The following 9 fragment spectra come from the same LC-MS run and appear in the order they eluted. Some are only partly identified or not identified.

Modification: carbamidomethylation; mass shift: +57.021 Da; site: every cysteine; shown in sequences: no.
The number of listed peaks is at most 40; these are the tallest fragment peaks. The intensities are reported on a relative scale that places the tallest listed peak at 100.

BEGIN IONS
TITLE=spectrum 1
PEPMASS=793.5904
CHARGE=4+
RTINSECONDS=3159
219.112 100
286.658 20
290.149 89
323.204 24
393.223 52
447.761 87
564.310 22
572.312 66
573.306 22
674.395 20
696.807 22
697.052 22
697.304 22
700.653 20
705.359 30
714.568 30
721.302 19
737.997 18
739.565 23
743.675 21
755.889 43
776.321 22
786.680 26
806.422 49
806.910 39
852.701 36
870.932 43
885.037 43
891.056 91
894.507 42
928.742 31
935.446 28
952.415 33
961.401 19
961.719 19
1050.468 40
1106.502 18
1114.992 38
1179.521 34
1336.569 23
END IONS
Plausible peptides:
- FAALDS(+79.97)EEEDDEETTEEKEPPKPGKDR (confidence 0.85)
PTMs: phosphorylation on S6 | Matched intensity: 59% | Organism: Cricetulus griseus | Residues whose order the peaks leave open: F1-A2, L4-E7, E16-E19, P20-K22, P23-K25, D26-R27
Peak annotations:
219.11  b2
290.15  b3
447.76  y8^2
572.31  y5
806.42  y14^2
755.89  y13^2
870.93  y15^2
894.51  y8
1050.47  y18^2
1114.99  y19^2
1179.52  y20^2
705.36  y12^2
935.45  y16^2
786.68  y20^3
323.20  int(PPK)
743.68  y19^3
286.66  y5^2
700.65  y18^3
961.40  b25^3
721.30  y24^4
1106.50  y19-NH3^2

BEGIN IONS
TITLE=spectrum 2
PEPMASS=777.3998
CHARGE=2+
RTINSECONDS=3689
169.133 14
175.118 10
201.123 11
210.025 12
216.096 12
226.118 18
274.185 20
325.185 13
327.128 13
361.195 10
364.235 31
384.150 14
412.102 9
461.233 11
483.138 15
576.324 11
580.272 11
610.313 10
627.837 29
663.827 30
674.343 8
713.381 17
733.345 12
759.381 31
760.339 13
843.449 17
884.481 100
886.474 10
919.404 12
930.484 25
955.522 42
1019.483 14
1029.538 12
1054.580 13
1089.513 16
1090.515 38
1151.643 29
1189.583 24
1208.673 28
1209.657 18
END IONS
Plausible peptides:
- ESQGPVAPLNVADQK selected as M+1 (confidence 0.99)
PTMs: none | Matched intensity: 38% | Residues whose order the peaks leave open: E1-Q3, P8-L9, N10-V11, A12-K15
Peak annotations:
884.48  y8
955.52  y9
1151.64  y11
1208.67  y12
384.15  b4-H2O
327.13  b3-H2O
325.19  int(PLN)
1054.58  y10
461.23  y4
576.32  y11^2
580.27  b6-H2O
674.34  y6

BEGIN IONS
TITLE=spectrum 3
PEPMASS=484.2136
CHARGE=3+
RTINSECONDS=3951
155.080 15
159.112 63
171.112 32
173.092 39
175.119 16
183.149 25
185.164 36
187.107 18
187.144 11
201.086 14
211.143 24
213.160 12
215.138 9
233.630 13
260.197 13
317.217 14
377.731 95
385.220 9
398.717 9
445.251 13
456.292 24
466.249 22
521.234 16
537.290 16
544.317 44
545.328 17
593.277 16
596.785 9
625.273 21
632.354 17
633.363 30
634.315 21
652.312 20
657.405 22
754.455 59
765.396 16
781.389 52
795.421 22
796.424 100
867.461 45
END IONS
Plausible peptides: no confident match

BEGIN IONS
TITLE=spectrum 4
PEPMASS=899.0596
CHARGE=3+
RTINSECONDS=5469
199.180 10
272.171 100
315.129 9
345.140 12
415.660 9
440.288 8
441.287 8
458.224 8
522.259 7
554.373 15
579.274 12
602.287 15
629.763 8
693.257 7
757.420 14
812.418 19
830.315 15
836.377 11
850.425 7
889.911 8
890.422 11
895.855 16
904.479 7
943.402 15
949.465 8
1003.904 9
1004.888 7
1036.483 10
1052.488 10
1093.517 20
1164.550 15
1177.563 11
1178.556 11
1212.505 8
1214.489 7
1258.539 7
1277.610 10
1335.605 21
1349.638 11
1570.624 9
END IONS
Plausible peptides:
- LCGGAGDADFSYMGQAGSIEQGPYDK selected as M+1 (confidence 0.90)
PTMs: only the fixed ones | Matched intensity: 19% | Residues whose order the peaks leave open: L1-Y12, G14-Q15, E20-Q21, P23-K26
Peak annotations:
1093.52  y10
1164.55  y11
579.27  y5
836.38  y7
1349.64  y13
1036.48  y9
949.47  y8
1214.49  b12
522.26  y4

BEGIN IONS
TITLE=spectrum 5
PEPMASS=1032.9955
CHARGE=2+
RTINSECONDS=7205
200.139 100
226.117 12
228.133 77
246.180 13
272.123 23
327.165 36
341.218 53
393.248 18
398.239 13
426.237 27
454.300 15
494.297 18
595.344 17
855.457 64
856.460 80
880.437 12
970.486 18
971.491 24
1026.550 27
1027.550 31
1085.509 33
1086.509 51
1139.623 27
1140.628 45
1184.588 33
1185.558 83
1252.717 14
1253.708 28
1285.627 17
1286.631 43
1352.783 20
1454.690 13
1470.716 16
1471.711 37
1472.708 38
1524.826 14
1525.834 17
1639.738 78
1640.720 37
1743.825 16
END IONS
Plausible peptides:
- PSAAVPDEIPPLEGDEDASR (confidence 0.45)
Peak annotations:
1639.74  y15
228.13  a3
327.17  b4
426.24  b5
1470.72  b15-H2O
398.24  a5
880.44  b9

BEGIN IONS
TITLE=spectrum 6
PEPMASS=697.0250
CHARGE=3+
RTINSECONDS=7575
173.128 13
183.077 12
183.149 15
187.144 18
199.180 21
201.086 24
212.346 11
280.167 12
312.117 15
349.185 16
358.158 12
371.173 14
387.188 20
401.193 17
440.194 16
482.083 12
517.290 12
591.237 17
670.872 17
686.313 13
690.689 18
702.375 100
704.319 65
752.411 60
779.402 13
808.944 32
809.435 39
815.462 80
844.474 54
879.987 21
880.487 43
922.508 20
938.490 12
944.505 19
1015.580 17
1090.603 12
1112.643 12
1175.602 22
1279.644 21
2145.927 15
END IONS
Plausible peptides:
- QAFEDIPLCSILGQIQEK (confidence 0.90)
PTMs: only the fixed ones | Matched intensity: 39% | Organism: Cricetulus griseus | Residues whose order the peaks leave open: Q1-D5, P7-L8, S10-I11, G13-Q14, I15-K18
Peak annotations:
702.38  y6
815.46  y7
704.32  b6
1175.60  y10
387.19  y3-NH3
591.24  b5
1015.58  y9
371.17  int(PLC)
686.31  b6-H2O
517.29  y4
183.08  b2-NH3
358.16  int(EDI)

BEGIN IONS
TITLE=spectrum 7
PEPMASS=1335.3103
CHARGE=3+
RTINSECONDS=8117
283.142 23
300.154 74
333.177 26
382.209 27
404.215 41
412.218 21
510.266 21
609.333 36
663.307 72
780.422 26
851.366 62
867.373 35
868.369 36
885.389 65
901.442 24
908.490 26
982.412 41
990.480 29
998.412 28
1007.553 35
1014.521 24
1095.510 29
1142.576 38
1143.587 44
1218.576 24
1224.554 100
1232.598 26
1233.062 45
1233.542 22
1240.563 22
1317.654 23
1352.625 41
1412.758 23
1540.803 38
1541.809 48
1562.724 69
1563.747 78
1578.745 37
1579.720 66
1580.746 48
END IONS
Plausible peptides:
- AIDVPGQVQVYELQPSNLESEQP(+15.99)LQEIMGMGAMAADK selected as M+1 (confidence 0.45)
- AIDVPGQVQVYELQP(+15.99)SNLESEQPLQEIMGMGAMAADK selected as M+1 (confidence 0.30)
- AIDVPGQVQVYELQPSNLESEQPLQEIMGM(+15.99)GAMAADK selected as M+1 (confidence 0.10)
Localization is not certain.
Peak annotations under the best match:
1224.55  y12
300.15  b3
663.31  y7
851.37  y9
1541.81  b14 13C
1352.63  y13
404.22  y4
982.41  y10
1540.80  b14
1578.75  y15
609.33  int(PGQVQV)
1007.55  b10
1095.51  y11
382.21  int(VPGQ)
333.18  y3
908.49  b9
780.42  b8
283.14  int(PGQ)
1412.76  b13
412.22  int(PSNL)
510.27  int(PGQVQ)

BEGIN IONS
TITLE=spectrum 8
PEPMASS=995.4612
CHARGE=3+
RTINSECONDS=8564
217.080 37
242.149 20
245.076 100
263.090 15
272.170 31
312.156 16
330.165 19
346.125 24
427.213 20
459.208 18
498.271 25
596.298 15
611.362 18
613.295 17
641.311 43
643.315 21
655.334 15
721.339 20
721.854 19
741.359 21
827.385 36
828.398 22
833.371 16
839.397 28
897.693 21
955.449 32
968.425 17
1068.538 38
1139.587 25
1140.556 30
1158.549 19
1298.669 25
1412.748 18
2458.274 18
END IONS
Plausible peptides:
- VDPSELWQLAQGPQDELEDLQLSEED selected as M+1 (confidence 0.85)
PTMs: none | Matched intensity: 47% | Organism: Cricetulus griseus | Residues whose order the peaks leave open: V1-P3, S4-L6, Q11-E24, E25-D26
Peak annotations:
245.08  y2-H2O
641.31  b6
1068.54  b9
827.39  b7
955.45  b8
1139.59  b10
346.13  int(SEE)
741.36  int(PSELWQ)
330.17  int(SEL)
459.21  int(LSEE)
613.30  int(PSELW)
312.16  b3
263.09  y2

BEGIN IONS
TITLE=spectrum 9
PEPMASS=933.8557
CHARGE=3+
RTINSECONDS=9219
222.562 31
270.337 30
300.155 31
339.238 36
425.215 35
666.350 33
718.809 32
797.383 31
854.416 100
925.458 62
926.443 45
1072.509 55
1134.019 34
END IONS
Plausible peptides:
- VVGTGTSLALSSLLSLLLFAGMQIYSR selected as M+2 (confidence 0.60)
Peak annotations:
854.42  y7
925.46  y8
1072.51  y9
425.22  y3
666.35  y5
797.38  y6

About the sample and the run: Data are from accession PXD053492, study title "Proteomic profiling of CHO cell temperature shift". The analysed material came from Cricetulus griseus. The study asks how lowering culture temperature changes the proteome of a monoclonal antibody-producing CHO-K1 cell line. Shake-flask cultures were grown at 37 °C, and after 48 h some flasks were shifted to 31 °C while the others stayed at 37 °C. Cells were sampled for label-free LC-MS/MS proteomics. Recorded for this sample: strain: CHO-K1 (monoclonal antibody producing); material: cells; medium: SFM-II; treatment: temperature shift to 31 °C. The enzyme used for digestion was trypsin. The instrument in this experiment was Orbitrap Eclipse; ions were fragmented by HCD.